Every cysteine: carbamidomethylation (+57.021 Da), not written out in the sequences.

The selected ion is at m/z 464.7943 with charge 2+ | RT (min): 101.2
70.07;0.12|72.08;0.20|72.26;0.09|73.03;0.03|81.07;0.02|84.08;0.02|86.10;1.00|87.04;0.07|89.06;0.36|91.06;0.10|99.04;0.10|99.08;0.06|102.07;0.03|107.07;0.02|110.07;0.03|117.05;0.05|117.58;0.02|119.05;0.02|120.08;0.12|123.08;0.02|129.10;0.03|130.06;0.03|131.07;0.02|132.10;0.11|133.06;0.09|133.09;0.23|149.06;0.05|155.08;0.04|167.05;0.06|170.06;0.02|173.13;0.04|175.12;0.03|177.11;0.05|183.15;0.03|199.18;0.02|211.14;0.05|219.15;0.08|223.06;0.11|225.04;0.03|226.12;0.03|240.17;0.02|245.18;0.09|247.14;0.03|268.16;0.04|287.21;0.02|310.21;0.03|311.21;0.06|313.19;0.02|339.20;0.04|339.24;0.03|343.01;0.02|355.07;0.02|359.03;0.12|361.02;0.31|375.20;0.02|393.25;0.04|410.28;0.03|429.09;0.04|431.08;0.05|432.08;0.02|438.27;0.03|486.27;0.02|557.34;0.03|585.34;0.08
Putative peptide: FVAGPLVLL
Estimated probability: 99%
Modified residues: none; Monoisotopic mass: 927.5793 Da; Error: -5.7 ppm; Matched intensity: 42%; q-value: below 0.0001; Observed mass: 927.574 Da
Interpreted peaks: 70.07 is Imm-P, 72.08 is Imm-V, 86.10 is Imm-L/I, 120.08 is Imm-F, 132.10 is y1, 219.15 is a2, 226.12 is int. AGP, 245.18 is y2, 247.14 is b2, 268.16 is int. GPL, 310.21 is int. PLV, 339.20 is int. AGPL, 375.20 is b4, 557.34 is a6, 585.34 is b6

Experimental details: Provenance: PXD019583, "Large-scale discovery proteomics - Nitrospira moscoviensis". Source species: Nitrospira moscoviensis. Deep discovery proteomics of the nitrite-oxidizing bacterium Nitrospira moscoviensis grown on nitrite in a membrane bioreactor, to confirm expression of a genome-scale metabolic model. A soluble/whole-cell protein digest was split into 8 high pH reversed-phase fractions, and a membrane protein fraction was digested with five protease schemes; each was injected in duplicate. Sample details: run type: fraction series; strain: M-1; genome: NZ_CP011801.1; material: cells; medium: NOB mineral salts medium with nitrite; setting: membrane bioreactor, steady state; extract: soluble protein fraction, high pH reversed-phase fractionated; fraction: high pH fraction 8. Enzymatic digestion was performed using trypsin. Recorded on Q Exactive.